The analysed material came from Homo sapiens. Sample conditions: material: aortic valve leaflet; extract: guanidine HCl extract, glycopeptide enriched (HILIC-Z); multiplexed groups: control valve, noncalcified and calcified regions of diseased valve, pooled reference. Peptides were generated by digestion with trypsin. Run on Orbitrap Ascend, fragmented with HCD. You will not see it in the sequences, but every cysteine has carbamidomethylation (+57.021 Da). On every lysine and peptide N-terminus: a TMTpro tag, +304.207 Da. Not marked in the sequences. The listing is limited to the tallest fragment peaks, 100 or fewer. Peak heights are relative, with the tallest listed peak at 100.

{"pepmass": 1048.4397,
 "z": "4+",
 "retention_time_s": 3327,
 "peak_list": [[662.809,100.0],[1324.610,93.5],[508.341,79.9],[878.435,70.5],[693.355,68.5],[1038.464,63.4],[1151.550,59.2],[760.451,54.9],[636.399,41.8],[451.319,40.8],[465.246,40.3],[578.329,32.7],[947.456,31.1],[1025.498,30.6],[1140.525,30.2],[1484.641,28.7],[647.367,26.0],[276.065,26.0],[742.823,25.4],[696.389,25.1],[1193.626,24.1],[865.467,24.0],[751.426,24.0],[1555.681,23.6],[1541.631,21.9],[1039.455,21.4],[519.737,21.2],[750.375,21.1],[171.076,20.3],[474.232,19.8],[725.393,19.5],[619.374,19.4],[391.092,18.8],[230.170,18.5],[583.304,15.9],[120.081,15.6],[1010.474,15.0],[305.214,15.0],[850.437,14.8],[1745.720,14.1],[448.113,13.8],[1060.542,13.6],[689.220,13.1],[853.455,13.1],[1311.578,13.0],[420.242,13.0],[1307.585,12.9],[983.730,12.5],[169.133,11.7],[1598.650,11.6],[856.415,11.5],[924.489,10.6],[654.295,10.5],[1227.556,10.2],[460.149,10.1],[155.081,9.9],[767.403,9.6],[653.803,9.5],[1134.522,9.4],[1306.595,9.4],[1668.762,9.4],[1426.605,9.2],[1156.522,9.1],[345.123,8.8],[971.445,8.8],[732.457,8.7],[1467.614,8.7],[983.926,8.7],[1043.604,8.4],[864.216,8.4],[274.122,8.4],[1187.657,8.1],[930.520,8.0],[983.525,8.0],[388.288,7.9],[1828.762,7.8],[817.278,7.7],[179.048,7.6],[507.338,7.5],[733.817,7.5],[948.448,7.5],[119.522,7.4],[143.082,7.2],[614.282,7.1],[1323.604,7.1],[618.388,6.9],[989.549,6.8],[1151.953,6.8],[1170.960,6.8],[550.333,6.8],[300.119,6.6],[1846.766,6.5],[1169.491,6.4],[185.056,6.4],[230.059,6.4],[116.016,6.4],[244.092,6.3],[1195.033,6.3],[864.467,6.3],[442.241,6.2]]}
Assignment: CIDGQCICDDGFTGEDCSQLACPSDCNDQGK - 99%
Molecular formula: C153[13C]14H262N44[15N]4O65S6
Intensity explained: 68%
Bonds covered: 25 of 30
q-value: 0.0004
Observed mass: 4189.730 Da
Ion assignments: 120.081 imm(F) | 244.092 internal DQ | 274.122 internal CI | 276.065 internal CD | 300.119 internal PSD | 305.214 whole tag | 345.123 internal CPS | 391.092 internal CDD | 448.113 internal CDDG | 451.319 y1 | 460.149 internal CPSD | 465.246 b1 | 508.341 y2 | 550.333 a2 | 578.329 b2 | 614.282 y8++ | 618.388 y3-H2O | 619.374 y3-NH3 | 636.399 y3 | 653.803 y9-H2O++ | 654.295 y9-NH3++ | 662.809 y9++ | 689.220 internal PSDCND | 693.355 b3 | 733.817 y10-H2O++ | 742.823 y10++ | 750.375 b4 | 751.426 y4 | 850.437 a5 | 865.467 y5 | 878.435 b5 | 1010.474 a6 | 1025.498 y6 | 1038.464 b6 | 1134.522 b7-NH3 | 1140.525 y7 | 1151.550 b7 | 1227.556 y8 | 1306.595 y9-H2O | 1307.585 y9-NH3 | 1311.578 b8 | 1324.610 y9 | 1426.605 b9 | 1467.614 y10-NH3 | 1484.641 y10 | 1541.631 b10 | 1555.681 y11 | 1598.650 b11 | 1668.762 y12 | 1745.720 b12 | 1828.762 b13-H2O | 1846.766 b13